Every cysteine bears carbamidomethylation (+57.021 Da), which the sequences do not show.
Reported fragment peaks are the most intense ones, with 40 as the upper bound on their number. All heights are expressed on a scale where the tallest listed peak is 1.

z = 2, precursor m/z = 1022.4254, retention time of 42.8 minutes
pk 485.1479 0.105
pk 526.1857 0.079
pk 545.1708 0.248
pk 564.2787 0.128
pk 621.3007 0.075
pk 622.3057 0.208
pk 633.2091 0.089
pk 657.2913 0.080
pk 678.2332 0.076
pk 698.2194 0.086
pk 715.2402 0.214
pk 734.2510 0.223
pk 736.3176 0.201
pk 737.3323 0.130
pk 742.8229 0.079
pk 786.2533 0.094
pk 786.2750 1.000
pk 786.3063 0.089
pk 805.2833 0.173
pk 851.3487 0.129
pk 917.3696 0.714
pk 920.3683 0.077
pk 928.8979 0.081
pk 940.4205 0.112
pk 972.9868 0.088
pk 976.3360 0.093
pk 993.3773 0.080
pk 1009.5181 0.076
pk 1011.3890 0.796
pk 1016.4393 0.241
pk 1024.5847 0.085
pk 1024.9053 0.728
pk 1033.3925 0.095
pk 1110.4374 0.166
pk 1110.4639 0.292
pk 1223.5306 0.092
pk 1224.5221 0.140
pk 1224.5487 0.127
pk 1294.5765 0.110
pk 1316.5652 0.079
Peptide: CEEETTALVCDN[Deamidated]GSGLCK [probable]
Chemical formula: C79H130N22O35S3 | Error: +6.4 ppm | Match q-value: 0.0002 | Source protein: Actin, gamma-enteric smooth muscle (ACTG2, P63267) | Location: 2-19 | Taxon: Homo sapiens
Ion assignments: 564.2787 y5+ | 621.3007 y6+ | 736.3176 y7+ | 851.3487 y8+ | 993.3773 y9-H2O+ | 1011.3890 y9+ | 1110.4639 y10+ | 1223.5306 y11+ | 1294.5765 y12+

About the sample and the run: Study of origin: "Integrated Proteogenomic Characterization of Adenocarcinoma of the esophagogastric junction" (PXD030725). Sample organism: Homo sapiens. Proteolytic enzyme: trypsin. The peptides were measured on autoflex.